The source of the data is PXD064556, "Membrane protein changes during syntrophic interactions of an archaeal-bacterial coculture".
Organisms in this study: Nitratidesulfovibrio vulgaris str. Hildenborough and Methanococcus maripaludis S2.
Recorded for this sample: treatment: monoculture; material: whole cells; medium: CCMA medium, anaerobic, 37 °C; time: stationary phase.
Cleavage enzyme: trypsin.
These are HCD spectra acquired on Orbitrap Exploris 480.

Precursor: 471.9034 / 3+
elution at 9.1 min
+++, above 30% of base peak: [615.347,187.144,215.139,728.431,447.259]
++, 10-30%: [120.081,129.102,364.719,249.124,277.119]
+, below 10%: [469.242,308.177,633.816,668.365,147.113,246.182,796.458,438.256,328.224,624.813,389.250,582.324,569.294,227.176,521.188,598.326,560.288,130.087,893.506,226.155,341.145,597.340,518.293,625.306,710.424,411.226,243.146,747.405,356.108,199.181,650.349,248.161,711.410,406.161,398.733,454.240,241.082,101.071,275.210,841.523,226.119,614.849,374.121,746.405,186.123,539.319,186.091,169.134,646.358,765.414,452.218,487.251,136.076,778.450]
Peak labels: {"447.259": "y7++", "120.081": "imm F", "129.102": "y1-H2O", "249.124": "a2", "277.119": "b2", "633.816": "y10++", "668.365": "y5", "147.113": "y1", "796.458": "y6", "438.256": "y7-H2O++", "624.813": "y10-H2O++", "569.294": "y9++", "521.188": "b4", "560.288": "y9-H2O++", "130.087": "y1-NH3", "893.506": "y7", "625.306": "y10-NH3++", "411.226": "y3", "747.405": "internal PKEKYT", "356.108": "internal EED-H2O", "650.349": "y5-H2O", "248.161": "y2", "406.161": "b3", "398.733": "y6++", "374.121": "internal EED", "539.319": "y4", "646.358": "internal PKEKY", "136.076": "imm Y", "778.450": "y6-H2O"}
Best candidate: FEEDPKEKYTK [secure, 99%]
Calculated mass: 1412.6824 Da | Precursor error: +4.2 ppm | Share of listed intensity explained: 33% | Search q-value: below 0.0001 | Protein: Methyl-coenzyme M reductase subunit alpha (mcrA, Q6LWZ5) | Organism: Methanococcus maripaludis | Measured neutral mass: 1412.688 Da | Order not shown by the fragments: none
Probable co-eluting peptide: TIIPENKK, charge 2, m/z 471.79; its peaks: b2 215.139, y2 275.210, b3 328.224, y3 389.250, y4 518.293, y5 615.347, y6 728.431